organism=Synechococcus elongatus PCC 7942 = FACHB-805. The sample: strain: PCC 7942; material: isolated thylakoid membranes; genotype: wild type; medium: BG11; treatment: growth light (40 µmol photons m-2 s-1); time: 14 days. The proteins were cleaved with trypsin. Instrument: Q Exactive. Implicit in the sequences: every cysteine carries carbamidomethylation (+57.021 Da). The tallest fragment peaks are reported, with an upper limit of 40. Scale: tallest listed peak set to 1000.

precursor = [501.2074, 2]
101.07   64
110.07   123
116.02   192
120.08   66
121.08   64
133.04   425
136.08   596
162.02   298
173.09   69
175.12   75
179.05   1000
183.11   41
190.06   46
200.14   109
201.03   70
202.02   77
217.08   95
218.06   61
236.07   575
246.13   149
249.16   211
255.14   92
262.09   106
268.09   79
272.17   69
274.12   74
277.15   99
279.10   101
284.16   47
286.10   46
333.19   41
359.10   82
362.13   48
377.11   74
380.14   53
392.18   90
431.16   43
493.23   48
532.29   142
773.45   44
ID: IYDTCIGC
Chance of being right: 98%
Lower-ranked matches: -
Formula: C41H64N10O15S2; Explained intensity: 67%; Bonds covered: 5 of 7; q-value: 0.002; Protein's organism: Synechococcus elongatus; Cleavage: one end was not made by the enzyme
Peak identities:
101.07   64 ?
110.07   123 ?
116.02   192 ?
120.08   66 ?
121.08   64 ?
133.04   425 C(cam) immonium
136.08   596 Y immonium
162.02   298 ?
173.09   69 ?
175.12   75 ?
179.05   1000 y1
183.11   41 ?
190.06   46 ?
200.14   109 ?
201.03   70 ?
202.02   77 ?
217.08   95 internal-DT
218.06   61 y2-H2O
236.07   575 y2
246.13   149 internal-CI-CO
249.16   211 a2
255.14   92 ?
262.09   106 internal-TC
268.09   79 ?
272.17   69 ?
274.12   74 internal-CI
277.15   99 b2
279.10   101 internal-YD
284.16   47 ?
286.10   46 ?
333.19   41 ?
359.10   82 internal-DTC-H2O
362.13   48 internal-YDT-H2O
377.11   74 internal-DTC
380.14   53 internal-YDT
392.18   90 b3
431.16   43 ?
493.23   48 b4
532.29   142 ?
773.45   44 ?